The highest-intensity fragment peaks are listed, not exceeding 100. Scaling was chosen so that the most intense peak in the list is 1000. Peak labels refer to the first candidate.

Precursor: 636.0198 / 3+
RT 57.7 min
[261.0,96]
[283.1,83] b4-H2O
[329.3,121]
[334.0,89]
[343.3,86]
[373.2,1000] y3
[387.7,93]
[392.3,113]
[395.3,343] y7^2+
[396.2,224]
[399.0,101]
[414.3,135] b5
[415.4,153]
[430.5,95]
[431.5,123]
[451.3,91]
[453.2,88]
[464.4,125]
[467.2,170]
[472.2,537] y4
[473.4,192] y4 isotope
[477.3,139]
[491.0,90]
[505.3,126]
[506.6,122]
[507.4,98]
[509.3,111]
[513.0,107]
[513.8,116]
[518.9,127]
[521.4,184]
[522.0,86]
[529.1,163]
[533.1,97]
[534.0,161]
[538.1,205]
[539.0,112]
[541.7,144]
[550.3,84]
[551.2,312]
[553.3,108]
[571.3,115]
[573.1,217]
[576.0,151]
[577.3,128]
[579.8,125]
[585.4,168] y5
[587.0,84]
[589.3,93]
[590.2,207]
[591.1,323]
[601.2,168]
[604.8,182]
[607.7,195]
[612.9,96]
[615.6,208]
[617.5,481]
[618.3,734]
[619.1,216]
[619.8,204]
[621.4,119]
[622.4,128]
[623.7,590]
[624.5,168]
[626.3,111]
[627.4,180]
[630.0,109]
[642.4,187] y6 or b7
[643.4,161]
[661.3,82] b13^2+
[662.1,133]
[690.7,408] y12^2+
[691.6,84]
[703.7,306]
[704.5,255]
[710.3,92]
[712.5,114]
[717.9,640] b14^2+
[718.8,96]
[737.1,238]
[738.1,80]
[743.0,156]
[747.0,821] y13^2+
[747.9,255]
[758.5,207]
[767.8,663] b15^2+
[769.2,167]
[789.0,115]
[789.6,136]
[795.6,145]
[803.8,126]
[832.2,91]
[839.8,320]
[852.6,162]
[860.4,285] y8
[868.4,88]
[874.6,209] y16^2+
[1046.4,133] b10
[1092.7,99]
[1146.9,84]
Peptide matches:
1. ASAALLDKLYAM[+15.9949]GLVPTR: 99%
Mods: oxidation on M12
Error: -0.9 ppm
Explained intensity: 30%
Cleavages seen: 8 of 17
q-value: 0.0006
Order not shown by the fragments: A1-S2, A3-L5, D7-Y10, M12-G13, P16-R18

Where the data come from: Sample: Mus musculus. The sample: strain: embryonic stem cells; material: nuclear extract; genotype: wild type; treatment: anti-Elongin A antibody pull-down; extract: co-immunoprecipitation, in-gel trypsin digest. Protein digestion was performed with trypsin. Instrument: LTQ Orbitrap Velos, CID. Fragments were measured at unit resolution, so match them within 0.5 m/z.